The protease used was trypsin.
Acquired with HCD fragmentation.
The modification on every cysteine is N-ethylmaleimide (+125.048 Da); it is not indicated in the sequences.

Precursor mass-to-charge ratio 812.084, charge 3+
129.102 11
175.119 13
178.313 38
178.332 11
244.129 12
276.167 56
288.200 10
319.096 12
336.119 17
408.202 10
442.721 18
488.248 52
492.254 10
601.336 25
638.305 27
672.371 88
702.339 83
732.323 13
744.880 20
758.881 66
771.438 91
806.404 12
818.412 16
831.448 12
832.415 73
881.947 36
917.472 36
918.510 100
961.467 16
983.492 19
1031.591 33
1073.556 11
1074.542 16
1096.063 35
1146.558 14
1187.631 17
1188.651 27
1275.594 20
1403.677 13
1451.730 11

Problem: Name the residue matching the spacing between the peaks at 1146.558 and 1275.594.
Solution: The distance between the peaks is 129.036, which fits the residue mass of glutamate (E), 129.043.

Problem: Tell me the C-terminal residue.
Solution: Arginine (R)

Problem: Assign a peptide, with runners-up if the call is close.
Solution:
- KDPTTGHFVYEQLFVAIPDTR, probability 0.99

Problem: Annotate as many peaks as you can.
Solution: 175.119 y(1), 244.129 b(2), 276.167 y(2), 442.721 b(8) 2+, 488.248 y(4), 492.254 b(9) 2+, 601.336 y(5), 638.305 b(11) 2+, 672.371 y(6), 702.339 b(12) 2+, 758.881 b(13) 2+, 771.438 y(7), 806.404 p-NH3 3+, 832.415 b(14) 2+, 881.947 b(15) 2+, 917.472 b(16) 2+, 918.510 y(8), 983.492 b(9), 1031.591 y(9), 1096.063 y(19) 2+, 1146.558 b(10), 1275.594 b(11), 1403.677 b(12)